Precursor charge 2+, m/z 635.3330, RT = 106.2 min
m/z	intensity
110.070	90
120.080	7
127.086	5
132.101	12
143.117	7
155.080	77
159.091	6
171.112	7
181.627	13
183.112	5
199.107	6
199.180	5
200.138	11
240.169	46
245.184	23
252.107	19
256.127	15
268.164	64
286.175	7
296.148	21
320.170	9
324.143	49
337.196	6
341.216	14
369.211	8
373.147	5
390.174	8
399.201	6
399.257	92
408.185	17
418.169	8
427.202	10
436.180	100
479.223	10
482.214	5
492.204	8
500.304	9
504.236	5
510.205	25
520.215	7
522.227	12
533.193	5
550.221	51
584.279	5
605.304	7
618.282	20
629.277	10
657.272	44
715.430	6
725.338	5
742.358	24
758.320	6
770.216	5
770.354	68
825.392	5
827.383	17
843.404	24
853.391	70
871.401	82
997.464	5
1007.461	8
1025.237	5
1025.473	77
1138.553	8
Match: HWGEFITPGIL
Confidence: 99%
Elemental formula: C62H88N14O15; Mass error: -3.1 ppm; Matched intensity: 68%; Cleavages seen: 7 of 10; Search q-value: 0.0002; Measured neutral mass: 1268.651 Da; Termini: one end was not made by the enzyme
Annotated peaks: 132.101: y1 | 245.184: y2 | 399.257: y4 | 500.304: y5 | 324.143: b2 | 510.205: b4 | 657.272: b5 | 770.354: b6 | 871.401: b7 | 1025.473: b9 | 1138.553: b10 | 853.391: b7-H2O | 427.202: b7-H2O(2+) | 1007.461: b9-H2O | 504.236: b9-H2O(2+) | 296.148: a2 | 482.214: a4 | 629.277: a5 | 742.358: a6 | 843.404: a7 | 127.086: PG-CO internal | 143.117: GI-CO internal | 155.080: PG internal | 171.112: GI internal | 199.107: TP internal | 256.127: TPG internal | 268.164: PGI internal | 369.211: ITPG internal | 373.147: WGE internal | 520.215: WGEF internal | 110.070: imm(H) | 120.080: imm(F) | 159.091: imm(W)

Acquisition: Source species: Arabidopsis thaliana. Sample details: genotype: DCS2 overexpression (YFP tag); treatment: immunoprecipitation bait DCS2 (YFP tag). The protease here was trypsin. Acquisition details: instrument Orbitrap Fusion, fragmentation HCD.